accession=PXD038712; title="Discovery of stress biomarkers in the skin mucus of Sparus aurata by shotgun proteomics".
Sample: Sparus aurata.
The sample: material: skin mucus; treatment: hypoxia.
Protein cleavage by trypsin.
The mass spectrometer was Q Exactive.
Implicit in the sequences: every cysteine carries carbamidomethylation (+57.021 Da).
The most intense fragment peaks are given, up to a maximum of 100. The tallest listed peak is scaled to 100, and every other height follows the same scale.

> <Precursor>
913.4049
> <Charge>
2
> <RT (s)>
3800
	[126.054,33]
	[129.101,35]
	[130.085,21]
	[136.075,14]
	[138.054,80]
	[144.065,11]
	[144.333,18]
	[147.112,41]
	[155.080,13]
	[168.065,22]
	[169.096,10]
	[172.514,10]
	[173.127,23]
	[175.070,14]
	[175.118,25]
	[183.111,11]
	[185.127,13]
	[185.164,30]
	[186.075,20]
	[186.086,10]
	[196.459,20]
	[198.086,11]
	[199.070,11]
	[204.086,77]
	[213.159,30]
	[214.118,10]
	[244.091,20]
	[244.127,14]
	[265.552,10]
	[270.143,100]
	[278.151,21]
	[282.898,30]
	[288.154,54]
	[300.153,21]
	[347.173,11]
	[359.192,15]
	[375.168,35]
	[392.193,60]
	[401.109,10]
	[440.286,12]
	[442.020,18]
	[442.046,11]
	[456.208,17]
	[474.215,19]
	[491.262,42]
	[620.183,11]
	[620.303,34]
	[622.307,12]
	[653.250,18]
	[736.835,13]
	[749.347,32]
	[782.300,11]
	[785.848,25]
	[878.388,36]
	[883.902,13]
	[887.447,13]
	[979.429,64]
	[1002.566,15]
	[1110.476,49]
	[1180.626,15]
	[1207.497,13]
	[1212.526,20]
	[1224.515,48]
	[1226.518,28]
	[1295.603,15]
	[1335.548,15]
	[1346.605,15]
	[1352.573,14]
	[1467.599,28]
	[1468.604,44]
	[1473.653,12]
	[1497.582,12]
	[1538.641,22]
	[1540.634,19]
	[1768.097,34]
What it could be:
1. SSLADQNMTEEEVNMK, probability 0.99
PTMs: none; Matched intensity: 50%; Source protein: Dystonin (DST, A0A671WQE1); Protein positions: 768-783; Species: Sparus aurata; Residues whose order the peaks leave open: none
Fragment matches: {"y1-H2O": 129.101, "y1-NH3": 130.085, "y1": 147.112, "b2": 175.070, "int. LA": 185.127, "int. VN": 214.118, "int. DQ": 244.091, "b3-H2O": 270.143, "y2": 278.151, "b3": 288.154, "int. LAD": 300.153, "b4": 359.192, "y3-NH3": 375.168, "y3": 392.193, "b5-H2O": 456.208, "b5": 474.215, "y4": 491.262, "y5": 620.303, "y6": 749.347, "y7": 878.388, "y8": 979.429, "y9": 1110.476, "y10-NH3": 1207.497, "y10": 1224.515, "y11": 1352.573, "y12": 1467.599, "y12 isotope": 1468.604, "y13": 1538.641}